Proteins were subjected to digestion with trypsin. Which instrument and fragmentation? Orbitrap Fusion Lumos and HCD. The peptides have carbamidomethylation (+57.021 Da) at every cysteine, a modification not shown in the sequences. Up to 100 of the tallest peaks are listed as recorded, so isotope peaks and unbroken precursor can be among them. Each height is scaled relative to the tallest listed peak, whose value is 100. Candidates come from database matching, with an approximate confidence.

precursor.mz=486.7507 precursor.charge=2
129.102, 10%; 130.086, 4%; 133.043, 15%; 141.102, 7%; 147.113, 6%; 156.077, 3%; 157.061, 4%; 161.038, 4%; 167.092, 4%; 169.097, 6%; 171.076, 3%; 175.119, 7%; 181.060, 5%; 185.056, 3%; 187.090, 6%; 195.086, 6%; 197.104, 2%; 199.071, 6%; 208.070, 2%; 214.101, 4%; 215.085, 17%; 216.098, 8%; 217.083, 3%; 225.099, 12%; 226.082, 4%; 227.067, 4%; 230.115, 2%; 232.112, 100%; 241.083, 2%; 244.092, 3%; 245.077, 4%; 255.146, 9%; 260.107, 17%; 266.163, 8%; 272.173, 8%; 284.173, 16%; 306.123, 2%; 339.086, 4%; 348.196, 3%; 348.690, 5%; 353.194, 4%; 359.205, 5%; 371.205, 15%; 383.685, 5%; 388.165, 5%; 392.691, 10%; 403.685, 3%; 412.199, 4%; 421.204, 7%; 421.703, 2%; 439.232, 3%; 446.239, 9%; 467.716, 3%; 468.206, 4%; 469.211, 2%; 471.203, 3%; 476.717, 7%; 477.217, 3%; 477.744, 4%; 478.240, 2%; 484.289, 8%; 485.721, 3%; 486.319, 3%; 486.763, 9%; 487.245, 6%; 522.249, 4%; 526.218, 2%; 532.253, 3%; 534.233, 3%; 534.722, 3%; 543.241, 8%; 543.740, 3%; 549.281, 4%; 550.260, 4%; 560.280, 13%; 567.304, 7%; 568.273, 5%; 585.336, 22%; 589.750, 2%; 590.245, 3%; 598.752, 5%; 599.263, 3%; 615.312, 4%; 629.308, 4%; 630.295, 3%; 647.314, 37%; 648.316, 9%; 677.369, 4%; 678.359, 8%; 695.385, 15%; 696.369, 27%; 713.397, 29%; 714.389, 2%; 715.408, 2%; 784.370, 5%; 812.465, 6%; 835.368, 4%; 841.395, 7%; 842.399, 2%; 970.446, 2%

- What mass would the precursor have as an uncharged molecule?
  971.487 Da [(m/z − 1.00728) × 2].

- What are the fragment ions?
  y(1)	147.113
y(2)	284.173
y(3)	371.205
y(4)	484.289
y(5)	585.336
y(6)	713.397
y(7)	812.465
b(2)	260.107
b(3)	388.165
y(1)-H2O	129.102
y(1)-NH3	130.086
y(2)-H2O	266.163
y(3)-H2O	353.194
y(6)-H2O	695.385
y(6)-NH3	696.369
y(6)-H2O++	348.196
y(6)-NH3++	348.690
b(4)-H2O	471.203
a(1)	133.043
a(2)	232.112
prec-H2O++	477.744
prec-NH3++	478.240
int SH-CO	197.104
int SH	225.099
int QT	230.115
int TLSH	439.232

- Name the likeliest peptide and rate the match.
  CVQTLSHK
ID confidence: 0.99

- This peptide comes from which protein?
  Apolipoprotein A-V (Apoa5, Q8C7G5), residues 222 to 229.

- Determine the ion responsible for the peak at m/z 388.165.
  m/z: 388.165 | Ion: b(3) | Description: the first 3 residues (CVQ), charge 1+

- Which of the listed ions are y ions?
  y1, y2, y3, y4, y5, y6 and y7.